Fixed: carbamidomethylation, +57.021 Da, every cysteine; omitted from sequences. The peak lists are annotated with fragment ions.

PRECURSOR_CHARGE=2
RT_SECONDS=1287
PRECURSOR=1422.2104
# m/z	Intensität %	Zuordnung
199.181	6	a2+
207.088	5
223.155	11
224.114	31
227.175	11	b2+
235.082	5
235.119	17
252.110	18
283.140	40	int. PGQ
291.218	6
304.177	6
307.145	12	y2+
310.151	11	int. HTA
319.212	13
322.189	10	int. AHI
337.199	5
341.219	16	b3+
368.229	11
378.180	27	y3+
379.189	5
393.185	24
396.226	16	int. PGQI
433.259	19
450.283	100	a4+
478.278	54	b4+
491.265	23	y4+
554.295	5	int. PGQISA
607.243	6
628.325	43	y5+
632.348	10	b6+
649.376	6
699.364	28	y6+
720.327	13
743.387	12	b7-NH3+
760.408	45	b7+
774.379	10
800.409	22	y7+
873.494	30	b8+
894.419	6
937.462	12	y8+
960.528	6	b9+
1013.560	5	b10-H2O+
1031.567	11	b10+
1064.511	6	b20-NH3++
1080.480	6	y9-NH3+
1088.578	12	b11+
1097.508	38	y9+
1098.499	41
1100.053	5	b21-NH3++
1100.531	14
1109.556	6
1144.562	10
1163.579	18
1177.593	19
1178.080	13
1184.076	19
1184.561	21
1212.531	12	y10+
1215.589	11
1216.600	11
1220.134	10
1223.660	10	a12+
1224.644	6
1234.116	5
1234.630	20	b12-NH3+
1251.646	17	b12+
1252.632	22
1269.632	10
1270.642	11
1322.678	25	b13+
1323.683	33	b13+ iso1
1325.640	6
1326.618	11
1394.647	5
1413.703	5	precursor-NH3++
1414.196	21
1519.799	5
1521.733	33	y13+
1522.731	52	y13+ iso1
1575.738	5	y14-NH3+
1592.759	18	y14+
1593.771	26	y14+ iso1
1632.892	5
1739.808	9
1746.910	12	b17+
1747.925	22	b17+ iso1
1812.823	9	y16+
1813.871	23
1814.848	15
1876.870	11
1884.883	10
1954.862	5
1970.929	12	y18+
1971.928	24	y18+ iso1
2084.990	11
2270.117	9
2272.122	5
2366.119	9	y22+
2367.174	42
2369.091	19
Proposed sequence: ILNHPGQISAGYAPVLDCHTAHIACK (0.99)
Modifications: only the fixed ones | Elemental formula: C124H195N37O36S2 | Calculated monoisotopic mass: 2842.4007 Da | Mass error: +2.0 ppm | Backbone bonds with an ion: 20 of 25 | Protein match: Elongation factor 1-alpha 1 (EEF1A1, P68104) | Residues: 346-371 | Stretches of unproven order: P5-G6, P14-L16, C25-K26

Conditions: The sample analysed here came from Homo sapiens. Sample conditions: material: lung tissue; clinical group: lung squamous cell carcinoma tumor; method: label-free LC-MS/MS, Q Exactive, basic reversed-phase fractionation; fraction: bRPLC fraction 09. Tandem mass spectra were obtained by HCD.